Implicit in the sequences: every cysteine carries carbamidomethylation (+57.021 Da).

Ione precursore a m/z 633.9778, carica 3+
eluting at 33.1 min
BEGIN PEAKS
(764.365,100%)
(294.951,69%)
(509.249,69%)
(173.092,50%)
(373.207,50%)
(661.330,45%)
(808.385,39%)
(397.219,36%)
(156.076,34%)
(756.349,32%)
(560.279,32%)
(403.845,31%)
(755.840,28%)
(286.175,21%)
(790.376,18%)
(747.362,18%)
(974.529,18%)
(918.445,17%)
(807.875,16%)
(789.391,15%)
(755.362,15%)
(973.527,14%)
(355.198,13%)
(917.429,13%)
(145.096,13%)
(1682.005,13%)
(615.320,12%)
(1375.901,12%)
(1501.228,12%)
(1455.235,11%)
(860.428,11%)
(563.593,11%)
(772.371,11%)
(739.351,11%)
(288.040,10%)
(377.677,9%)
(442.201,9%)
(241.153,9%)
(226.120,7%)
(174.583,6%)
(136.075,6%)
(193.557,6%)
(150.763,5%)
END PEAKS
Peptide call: TALSPQQQQQ(+0.98)QTYGAIH (40%) / TALSPQQQQQQ(+0.98)TYGAIH (30%) / TALSPQQQ(+0.98)QQQTYGAIH (10%) / TALSPQQQQ(+0.98)QQTYGAIH (10%)
The fragments leave the site open.
Protein's organism: Homo sapiens; Precursor neutral mass: 1898.912 Da
Annotation (best match): 136.075 = Imm-Y, 145.096 = a2, 156.076 = y1, 173.092 = b2, 226.120 = int. PQ, 286.175 = b3, 355.198 = b4-H2O, 373.207 = b4, 397.219 = y4, 560.279 = y5, 661.330 = y6, 755.362 = y13-H2O 2+, 764.365 = y13 2+, 789.391 = y7, 807.875 = y14 2+

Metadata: The origin of the sample is Homo sapiens. Ion dissociation was performed by HCD.